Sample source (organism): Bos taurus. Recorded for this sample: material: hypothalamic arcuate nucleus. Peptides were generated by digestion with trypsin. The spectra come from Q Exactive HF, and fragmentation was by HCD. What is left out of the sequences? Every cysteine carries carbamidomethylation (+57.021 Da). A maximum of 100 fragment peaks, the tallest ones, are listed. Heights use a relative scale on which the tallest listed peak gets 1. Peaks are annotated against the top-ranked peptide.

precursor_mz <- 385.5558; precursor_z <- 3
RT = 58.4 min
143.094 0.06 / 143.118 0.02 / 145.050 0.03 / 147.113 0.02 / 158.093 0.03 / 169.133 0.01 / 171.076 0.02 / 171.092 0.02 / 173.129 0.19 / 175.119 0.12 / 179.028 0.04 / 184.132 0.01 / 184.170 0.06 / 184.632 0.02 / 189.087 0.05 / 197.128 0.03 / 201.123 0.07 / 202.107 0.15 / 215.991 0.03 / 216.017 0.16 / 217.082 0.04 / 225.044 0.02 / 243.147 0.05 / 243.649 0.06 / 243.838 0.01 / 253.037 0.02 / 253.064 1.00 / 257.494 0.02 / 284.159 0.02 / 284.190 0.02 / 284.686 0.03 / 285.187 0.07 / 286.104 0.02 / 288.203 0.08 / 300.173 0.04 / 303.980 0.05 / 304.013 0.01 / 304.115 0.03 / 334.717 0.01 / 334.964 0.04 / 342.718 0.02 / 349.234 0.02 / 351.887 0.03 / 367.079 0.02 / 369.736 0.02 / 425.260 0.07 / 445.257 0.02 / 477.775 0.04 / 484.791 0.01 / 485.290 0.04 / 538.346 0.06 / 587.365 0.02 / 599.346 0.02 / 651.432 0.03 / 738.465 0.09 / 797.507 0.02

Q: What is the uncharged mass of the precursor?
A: The neutral mass is 1153.646 Da, from (m/z − 1.00728) × 3.

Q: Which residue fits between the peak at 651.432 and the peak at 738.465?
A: The observed gap, 87.033, agrees with the residue mass of serine (S), 87.032.

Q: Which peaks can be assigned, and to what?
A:
| m/z | ion |
|---|---|
| 175.119 | y1 |
| 288.203 | y2 |
| 425.260 | y3 |
| 538.346 | y4 |
| 651.432 | y5 |
| 738.465 | y6 |
| 369.736 | y6++ |
| 477.775 | y8++ |
| 201.123 | b2 |
| 158.093 | y1-NH3 |
| 173.129 | a2 |
| 286.104 | internal-SES-H2O |
| 304.115 | internal-SES |

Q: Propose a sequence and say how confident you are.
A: TVSESLLHLR
Reliability: 99%

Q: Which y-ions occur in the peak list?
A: y1, y2, y3, y4, y5, y6 and y8.

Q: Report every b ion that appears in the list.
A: b2.

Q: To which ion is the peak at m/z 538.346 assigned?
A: m/z 538.346 = y4; the last 4 residues (LHLR), charge 1+.

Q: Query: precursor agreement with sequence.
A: The theoretical m/z is 385.5558, which gives an error of 0.0 ppm.